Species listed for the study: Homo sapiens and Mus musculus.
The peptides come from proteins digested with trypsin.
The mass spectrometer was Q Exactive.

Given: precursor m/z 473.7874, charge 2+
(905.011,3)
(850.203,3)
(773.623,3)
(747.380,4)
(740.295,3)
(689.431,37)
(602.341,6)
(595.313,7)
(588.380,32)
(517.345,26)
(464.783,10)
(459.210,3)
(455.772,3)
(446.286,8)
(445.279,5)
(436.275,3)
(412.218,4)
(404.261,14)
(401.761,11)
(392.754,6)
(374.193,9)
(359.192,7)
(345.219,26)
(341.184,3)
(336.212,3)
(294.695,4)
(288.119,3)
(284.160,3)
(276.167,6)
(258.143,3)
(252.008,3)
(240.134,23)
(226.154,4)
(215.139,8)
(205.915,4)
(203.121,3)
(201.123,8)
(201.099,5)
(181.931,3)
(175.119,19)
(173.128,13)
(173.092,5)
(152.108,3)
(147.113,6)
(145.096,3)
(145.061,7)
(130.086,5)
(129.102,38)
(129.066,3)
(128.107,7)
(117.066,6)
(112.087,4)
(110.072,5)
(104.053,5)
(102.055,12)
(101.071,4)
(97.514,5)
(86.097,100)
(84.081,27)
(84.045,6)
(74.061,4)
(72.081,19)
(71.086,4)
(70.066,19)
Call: GSLTAIKTR - 0.99
Modifications: none; Molecular formula: C40H75N13O13; Share of listed intensity explained: 66%; Bonds covered: 8 of 8; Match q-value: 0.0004; Observed mass: 945.560 Da
Matched peaks: 74.061 = Imm-T; 84.081 = Imm-K-NH3; 86.097 = Imm-L/I; 112.087 = Imm-R-NH3; 117.066 = a2; 145.061 = b2; 145.096 = internal TA-CO; 173.092 = internal TA; 173.128 = internal SL-CO; 175.119 = y1; 201.123 = internal SL; 215.139 = internal LT; 240.134 = b3-H2O; 258.143 = b3; 276.167 = y2; 294.695 = y5 2+; 341.184 = b4-H2O; 345.219 = y6 2+; 359.192 = b4; 392.754 = y7-H2O 2+; 401.761 = y7 2+; 404.261 = y3; 412.218 = b5-H2O; 436.275 = y8-H2O 2+; 445.279 = y8 2+; 464.783 = parent-H2O 2+; 517.345 = y4; 588.380 = y5; 689.431 = y6